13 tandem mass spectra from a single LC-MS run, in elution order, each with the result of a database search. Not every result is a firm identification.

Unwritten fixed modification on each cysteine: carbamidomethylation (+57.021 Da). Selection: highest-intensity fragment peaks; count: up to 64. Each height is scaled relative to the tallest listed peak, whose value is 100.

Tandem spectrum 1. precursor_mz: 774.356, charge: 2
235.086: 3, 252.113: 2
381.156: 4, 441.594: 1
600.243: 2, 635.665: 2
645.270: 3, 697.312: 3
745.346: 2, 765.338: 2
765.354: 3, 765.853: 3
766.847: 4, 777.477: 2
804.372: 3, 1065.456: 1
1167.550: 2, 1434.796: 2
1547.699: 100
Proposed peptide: HNETYVSAYGHNR
Confidence: 0.90
Could also be: none
Calculated monoisotopic mass: 1546.6913 Da
Backbone bonds with an ion: 5 of 12
Stretches of unproven order: H1-N2, T4-Y5, S7-Y9, G10-R13
Fragment annotation: precursor = 1547.699; b3 = 381.156; precursor-NH3++ = 765.853; y12-NH3++ = 697.312; y7 = 804.372; b2-NH3 = 235.086; precursor-H2O++ = 765.354; b5 = 645.270; b2 = 252.113; y10 = 1167.550; b9 = 1065.456

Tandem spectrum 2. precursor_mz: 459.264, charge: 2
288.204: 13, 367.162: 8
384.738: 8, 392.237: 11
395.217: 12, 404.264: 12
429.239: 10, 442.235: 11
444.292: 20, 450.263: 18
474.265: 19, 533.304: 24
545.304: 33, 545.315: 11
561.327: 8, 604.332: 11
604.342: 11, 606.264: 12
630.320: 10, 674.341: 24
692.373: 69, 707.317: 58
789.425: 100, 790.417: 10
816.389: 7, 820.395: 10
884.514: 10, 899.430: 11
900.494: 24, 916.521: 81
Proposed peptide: KPFAGEIR
Confidence: 0.99
Could also be: none
Calculated monoisotopic mass: 916.5131 Da
Backbone bonds with an ion: 5 of 7
Stretches of unproven order: G5-E6, I7-R8
Fragment annotation: y7 = 789.425; y6 = 692.373; y5 = 545.304; y4 = 474.265; precursor-H2O++ = 450.263; y2 = 288.204; y7++ = 395.217; b6 = 630.320

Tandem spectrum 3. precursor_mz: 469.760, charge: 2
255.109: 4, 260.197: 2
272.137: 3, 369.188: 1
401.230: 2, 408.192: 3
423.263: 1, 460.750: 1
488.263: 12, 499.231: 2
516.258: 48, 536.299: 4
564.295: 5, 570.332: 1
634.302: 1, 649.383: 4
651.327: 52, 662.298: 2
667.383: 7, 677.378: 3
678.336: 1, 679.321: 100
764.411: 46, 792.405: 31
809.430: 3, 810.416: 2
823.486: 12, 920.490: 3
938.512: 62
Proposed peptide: DRPFYIK
Confidence: 0.99
Could also be: none
Calculated monoisotopic mass: 937.5022 Da
Backbone bonds with an ion: 6 of 6
Stretches of unproven order: none
Fragment annotation: b5 = 679.321; precursor = 938.512; a5 = 651.327; b4 = 516.258; a6 = 764.411; b6 = 792.405; y6 = 823.486; a4 = 488.263; y5 = 667.383; internal RPFY = 564.295; b2-NH3 = 255.109; b2 = 272.137; internal PFY = 408.192; b4-NH3 = 499.231; internal RPF = 401.230; y2 = 260.197; b5-NH3 = 662.298; y3 = 423.263; precursor-H2O++ = 460.750; b3 = 369.188; y4 = 570.332

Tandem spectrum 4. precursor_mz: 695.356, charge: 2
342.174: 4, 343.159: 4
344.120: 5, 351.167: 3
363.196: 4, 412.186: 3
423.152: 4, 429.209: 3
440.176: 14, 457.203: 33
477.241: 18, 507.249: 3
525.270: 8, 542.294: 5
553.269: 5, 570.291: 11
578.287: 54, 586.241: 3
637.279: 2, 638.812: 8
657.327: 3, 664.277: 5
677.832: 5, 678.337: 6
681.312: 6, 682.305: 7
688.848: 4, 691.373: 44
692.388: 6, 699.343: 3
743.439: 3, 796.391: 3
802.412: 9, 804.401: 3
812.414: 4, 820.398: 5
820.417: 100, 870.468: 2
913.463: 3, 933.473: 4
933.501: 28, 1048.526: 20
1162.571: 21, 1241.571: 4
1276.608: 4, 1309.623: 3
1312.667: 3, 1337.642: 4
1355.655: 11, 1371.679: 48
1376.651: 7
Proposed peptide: LNNDIELTNSTR
Confidence: 0.99
Could also be: none
Calculated monoisotopic mass: 1388.6896 Da
Backbone bonds with an ion: 9 of 11
Stretches of unproven order: S10-R12
Fragment annotation: y7 = 820.417; y5 = 578.287; y6 = 691.373; b4 = 457.203; y8 = 933.501; y10 = 1162.571; y9 = 1048.526; y4 = 477.241; b4-NH3 = 440.176; b5 = 570.291; y7-H2O = 802.412; y11++ = 638.812; b6-NH3 = 682.305; b6-H2O = 681.312; internal NND = 344.120; a5 = 542.294; b5-NH3 = 553.269; y3 = 363.196; y11 = 1276.608; b3 = 342.174; internal NDI = 343.159; b7 = 812.414; a4 = 429.209; b8 = 913.463

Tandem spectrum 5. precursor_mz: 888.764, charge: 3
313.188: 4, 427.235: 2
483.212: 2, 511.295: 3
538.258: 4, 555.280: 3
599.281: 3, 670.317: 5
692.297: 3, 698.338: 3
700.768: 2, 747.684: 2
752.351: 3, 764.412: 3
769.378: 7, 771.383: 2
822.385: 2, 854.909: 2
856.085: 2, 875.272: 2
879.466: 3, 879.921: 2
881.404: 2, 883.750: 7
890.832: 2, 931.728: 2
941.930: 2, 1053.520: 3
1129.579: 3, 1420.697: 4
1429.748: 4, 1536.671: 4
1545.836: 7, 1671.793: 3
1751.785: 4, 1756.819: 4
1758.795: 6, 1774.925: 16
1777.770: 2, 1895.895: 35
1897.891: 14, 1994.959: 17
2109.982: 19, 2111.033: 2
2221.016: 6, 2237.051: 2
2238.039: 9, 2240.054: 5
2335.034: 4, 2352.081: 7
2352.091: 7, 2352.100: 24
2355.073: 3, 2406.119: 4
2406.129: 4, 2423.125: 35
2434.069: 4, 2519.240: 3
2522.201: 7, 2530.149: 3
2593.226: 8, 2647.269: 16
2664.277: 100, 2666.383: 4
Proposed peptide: AAVANQDVPQDHAFFASMYHFAVK
Confidence: 0.90
Could also be: none
Calculated monoisotopic mass: 2663.2591 Da
Backbone bonds with an ion: 10 of 23
Stretches of unproven order: P9-F15, A16-M18, Y19-K24
Fragment annotation: precursor = 2664.277; y16 = 1895.895; y21 = 2423.125; y18 = 2109.982; y17 = 1994.959; y19 = 2238.039; y23 = 2593.226; y20 = 2352.091; y22 = 2522.201; b8 = 769.378; y19-NH3 = 2221.016; b7 = 670.317; b6-NH3 = 538.258; y20-NH3 = 2335.034; b4 = 313.188; y21-NH3 = 2406.119; y6 = 764.412; b8-NH3 = 752.351; y9 = 1053.520; b5 = 427.235; b18-H2O++ = 941.930

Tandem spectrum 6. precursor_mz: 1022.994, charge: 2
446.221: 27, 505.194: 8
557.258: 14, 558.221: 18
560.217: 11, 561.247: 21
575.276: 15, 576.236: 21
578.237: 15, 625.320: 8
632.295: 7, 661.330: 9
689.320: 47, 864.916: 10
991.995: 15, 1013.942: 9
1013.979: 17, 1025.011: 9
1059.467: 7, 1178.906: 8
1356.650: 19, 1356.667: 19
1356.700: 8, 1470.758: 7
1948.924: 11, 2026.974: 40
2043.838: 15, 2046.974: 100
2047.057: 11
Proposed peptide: EM[Oxidation]LDALPSLEGQLADPDSK
Confidence: 0.90
Could also be: none
Calculated monoisotopic mass: 2043.9671 Da
Backbone bonds with an ion: 6 of 18
Stretches of unproven order: E1-D4, P7-L13, P16-K19
Fragment annotation: b6 = 689.320; y4 = 446.221; b5 = 576.236; y5 = 561.247; y13 = 1356.667; b5-H2O = 558.221; precursor-H2O++ = 1013.979; b4 = 505.194; b6-CH4SO = 625.320; y6 = 632.295

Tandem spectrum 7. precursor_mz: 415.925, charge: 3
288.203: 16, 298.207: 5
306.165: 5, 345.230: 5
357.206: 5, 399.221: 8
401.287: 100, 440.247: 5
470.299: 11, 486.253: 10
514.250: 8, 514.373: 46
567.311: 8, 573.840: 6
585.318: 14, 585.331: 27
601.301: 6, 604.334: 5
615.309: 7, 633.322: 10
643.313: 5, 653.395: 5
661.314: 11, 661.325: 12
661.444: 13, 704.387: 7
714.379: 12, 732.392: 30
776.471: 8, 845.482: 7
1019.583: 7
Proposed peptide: VKELDFLILR
Confidence: 0.99
Could also be: none
Calculated monoisotopic mass: 1244.7493 Da
Backbone bonds with an ion: 7 of 9
Stretches of unproven order: K2-E3, L9-R10
Fragment annotation: y3 = 401.287; y4 = 514.373; b6 = 732.392; b5 = 585.331; y2 = 288.203; y5 = 661.444; b6-H2O = 714.379; b4 = 470.299; internal KELD = 486.253; y6 = 776.471; b5-H2O = 567.311; b7 = 845.482; y9++ = 573.840; b3 = 357.206

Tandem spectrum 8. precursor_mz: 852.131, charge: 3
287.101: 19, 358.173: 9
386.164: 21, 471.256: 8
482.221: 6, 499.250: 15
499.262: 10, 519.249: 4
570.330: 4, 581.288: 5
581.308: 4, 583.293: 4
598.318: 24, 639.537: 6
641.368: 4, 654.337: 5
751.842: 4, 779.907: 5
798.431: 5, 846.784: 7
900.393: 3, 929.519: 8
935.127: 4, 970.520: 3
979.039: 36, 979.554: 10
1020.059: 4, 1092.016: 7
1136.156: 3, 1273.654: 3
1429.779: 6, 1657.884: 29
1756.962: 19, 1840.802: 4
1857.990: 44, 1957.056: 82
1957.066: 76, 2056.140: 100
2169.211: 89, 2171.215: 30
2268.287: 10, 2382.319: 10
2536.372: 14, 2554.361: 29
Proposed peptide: DGNVLVVTVVERPSISSIEIEGNK
Confidence: 0.90
Could also be: none
Calculated monoisotopic mass: 2553.3650 Da
Backbone bonds with an ion: 11 of 23
Stretches of unproven order: D1-G2, P13-K24
Fragment annotation: y19 = 2056.140; y20 = 2169.211; y18 = 1957.056; y17 = 1857.990; y18++ = 979.039; y15 = 1657.884; precursor = 2554.361; b6 = 598.318; b4 = 386.164; b3 = 287.101; y16 = 1756.962; b5 = 499.250; b10-NH3 = 979.554; y22 = 2382.319; y21 = 2268.287; a4 = 358.173; a5 = 471.256; b5-NH3 = 482.221; y13 = 1429.779; b8 = 798.431; b6-NH3 = 581.288; y14++ = 779.907; y19-NH3++ = 1020.059; b12++ = 641.368; y18-NH3++ = 970.520; y12 = 1273.654

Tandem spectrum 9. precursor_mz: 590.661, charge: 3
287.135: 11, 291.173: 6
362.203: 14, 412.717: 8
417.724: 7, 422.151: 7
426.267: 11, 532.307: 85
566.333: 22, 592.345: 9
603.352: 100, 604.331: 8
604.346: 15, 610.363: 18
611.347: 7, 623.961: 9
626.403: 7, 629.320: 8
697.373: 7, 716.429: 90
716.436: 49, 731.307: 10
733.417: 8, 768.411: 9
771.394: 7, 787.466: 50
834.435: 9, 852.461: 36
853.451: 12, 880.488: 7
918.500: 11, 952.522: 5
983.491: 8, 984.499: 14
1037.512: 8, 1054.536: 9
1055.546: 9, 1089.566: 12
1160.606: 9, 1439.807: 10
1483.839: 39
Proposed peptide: GTGAPLIAGNMALAGLASGK
Confidence: 0.90
Could also be: none
Calculated monoisotopic mass: 1768.9506 Da
Backbone bonds with an ion: 9 of 19
Stretches of unproven order: G1-A4, P5-I7, G9-N10, G15-L16, A17-K20
Fragment annotation: y7 = 603.352; y8 = 716.429; y6 = 532.307; y9 = 787.466; y16 = 1483.839; b10 = 852.461; internal PLIAGN = 566.333; b7 = 610.363; y4 = 362.203; y12 = 1089.566; b4 = 287.135; y10 = 918.500; b12 M+1 = 1055.546; b7-H2O = 592.345; y13 = 1160.606; b10-H2O = 834.435; b12 = 1054.536; y16-H2O++ = 733.417; b12-NH3 = 1037.512; b11 = 983.491

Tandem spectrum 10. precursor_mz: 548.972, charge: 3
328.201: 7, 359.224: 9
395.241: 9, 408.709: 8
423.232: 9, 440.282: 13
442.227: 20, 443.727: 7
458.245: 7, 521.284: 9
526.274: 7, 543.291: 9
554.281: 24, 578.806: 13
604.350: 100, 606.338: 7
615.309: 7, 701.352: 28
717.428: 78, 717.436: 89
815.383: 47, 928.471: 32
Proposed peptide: VSHVMFNIINVIMK
Confidence: 0.90
Could also be: none
Calculated monoisotopic mass: 1643.8891 Da
Backbone bonds with an ion: 6 of 13
Stretches of unproven order: V1-V4, N10-K14
Fragment annotation: y5 = 604.350; y6 = 717.436; b7 = 815.383; b8 = 928.471; b6 = 701.352; b5 = 554.281; b4 = 423.232; y6++ = 359.224; precursor-NH3+++ = 543.291; a4 = 395.241; b9++ = 521.284; internal NVIM = 458.245

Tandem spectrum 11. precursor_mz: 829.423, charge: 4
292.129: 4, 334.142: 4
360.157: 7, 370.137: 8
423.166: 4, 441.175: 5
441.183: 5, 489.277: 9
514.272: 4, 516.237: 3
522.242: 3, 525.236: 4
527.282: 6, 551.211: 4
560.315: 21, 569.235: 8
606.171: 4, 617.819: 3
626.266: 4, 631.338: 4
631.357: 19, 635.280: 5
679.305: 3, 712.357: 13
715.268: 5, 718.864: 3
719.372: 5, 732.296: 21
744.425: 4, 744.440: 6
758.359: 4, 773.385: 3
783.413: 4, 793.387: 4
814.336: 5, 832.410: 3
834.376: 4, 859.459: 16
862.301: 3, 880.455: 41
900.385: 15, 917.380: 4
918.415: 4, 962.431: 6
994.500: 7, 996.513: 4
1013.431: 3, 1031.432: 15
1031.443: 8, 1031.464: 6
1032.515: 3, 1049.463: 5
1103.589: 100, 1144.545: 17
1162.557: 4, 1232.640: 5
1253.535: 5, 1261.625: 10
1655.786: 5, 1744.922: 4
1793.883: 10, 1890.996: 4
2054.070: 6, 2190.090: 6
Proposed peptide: YQTNQAQGASIVYQQLIETALNPAGQPDPAK
Confidence: 0.90
Could also be: none
Calculated monoisotopic mass: 3313.6579 Da
Backbone bonds with an ion: 14 of 30
Stretches of unproven order: Y1-Q2, T3-Q5, A6-Q7, G8-A9, Q14-L16, I17-L21, G25-Q26, P27-K31
Fragment annotation: y9 = 880.455; b11-H2O = 1144.545; y7 = 712.357; b16 = 1793.883; b12 = 1261.625; y10 = 994.500; b9 = 962.431; b10-H2O = 1031.464; y5 = 527.282; y19 = 2054.070; b20-H2O = 2190.090; b10 = 1049.463; b5 = 635.280; y24-NH3++ = 1232.640; y17-H2O = 1744.922; y8 = 783.413; y18 = 1890.996; b2 = 292.129; b7 = 834.376; b11 = 1162.557; y13-H2O++ = 631.338

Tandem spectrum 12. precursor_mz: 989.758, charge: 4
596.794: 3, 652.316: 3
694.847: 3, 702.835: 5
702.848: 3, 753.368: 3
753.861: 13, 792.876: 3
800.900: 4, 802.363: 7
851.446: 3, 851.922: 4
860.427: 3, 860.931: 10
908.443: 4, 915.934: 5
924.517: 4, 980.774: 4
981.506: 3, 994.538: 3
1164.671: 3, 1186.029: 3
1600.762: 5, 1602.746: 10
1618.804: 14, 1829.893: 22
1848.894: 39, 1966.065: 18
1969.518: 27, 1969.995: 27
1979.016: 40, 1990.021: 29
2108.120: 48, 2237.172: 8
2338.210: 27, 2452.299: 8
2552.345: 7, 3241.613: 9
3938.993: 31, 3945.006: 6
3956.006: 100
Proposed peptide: RPWYNAATSAGQTTLTEPYMEPAIHELVLTIASPAR
Confidence: 0.60
Could also be: something else (confidence 0.40)
Fragment annotation: precursor = 3956.006; y19 = 2108.120; b17 = 1848.894; y21 = 2338.210; b15 = 1618.804; b29 = 3241.613; y20 = 2237.172; y23 = 2552.345; b15-H2O = 1600.762; b13++ = 702.835; b17-H2O++ = 915.934; b15-H2O++ = 800.900; b16-NH3++ = 851.922; y17++ = 924.517; b16++ = 860.427; b12++ = 652.316; y23+++ = 851.446; b14++ = 753.368

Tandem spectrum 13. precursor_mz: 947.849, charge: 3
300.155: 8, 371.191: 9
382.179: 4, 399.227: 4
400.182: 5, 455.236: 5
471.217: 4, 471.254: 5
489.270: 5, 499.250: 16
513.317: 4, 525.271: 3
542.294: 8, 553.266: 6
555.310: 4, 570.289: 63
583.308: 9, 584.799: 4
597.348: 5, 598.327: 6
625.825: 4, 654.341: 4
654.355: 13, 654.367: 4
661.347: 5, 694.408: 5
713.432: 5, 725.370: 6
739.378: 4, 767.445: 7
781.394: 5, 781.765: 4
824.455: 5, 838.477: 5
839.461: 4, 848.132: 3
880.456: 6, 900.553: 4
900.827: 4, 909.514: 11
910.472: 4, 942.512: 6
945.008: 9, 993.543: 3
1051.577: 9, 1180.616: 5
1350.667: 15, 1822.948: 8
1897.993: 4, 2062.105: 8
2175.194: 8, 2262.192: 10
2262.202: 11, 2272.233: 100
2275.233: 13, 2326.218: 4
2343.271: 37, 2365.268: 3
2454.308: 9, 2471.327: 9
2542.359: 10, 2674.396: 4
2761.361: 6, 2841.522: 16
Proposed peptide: AVEAQAPLGDAQQAVLGEALAAIGELHAK
Confidence: 0.90
Could also be: none
Calculated monoisotopic mass: 2840.5032 Da
Backbone bonds with an ion: 11 of 28
Stretches of unproven order: A1-E3, G9-A14, V15-L20, G24-K29
Fragment annotation: y23 = 2272.233; b6 = 570.289; y24 = 2343.271; b5 = 499.250; precursor = 2841.522; b14 = 1350.667; y6 = 654.355; y9 = 909.514; y26 = 2542.359; y25-NH3 = 2454.308; b4 = 371.191; y25 = 2471.327; a6 = 542.294; y21 = 2062.105; b3 = 300.155; y22 = 2175.194; y7 = 767.445; b6-NH3 = 553.266; a5 = 471.254; internal EAQA = 400.182; y8 = 838.477; internal VLGE = 399.227; y24-NH3 = 2326.218; y26+++ = 848.132

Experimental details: Septimatrevirus and Pbunavirus phages were isolated and characterized for host range against carbapenem-resistant Pseudomonas aeruginosa, cytotoxicity and cocktail stability. Proteomics was used to characterize a purified phage preparation (virion proteins); a single run is deposited. Proteolytic enzyme: trypsin. Source instrument: timsTOF HT.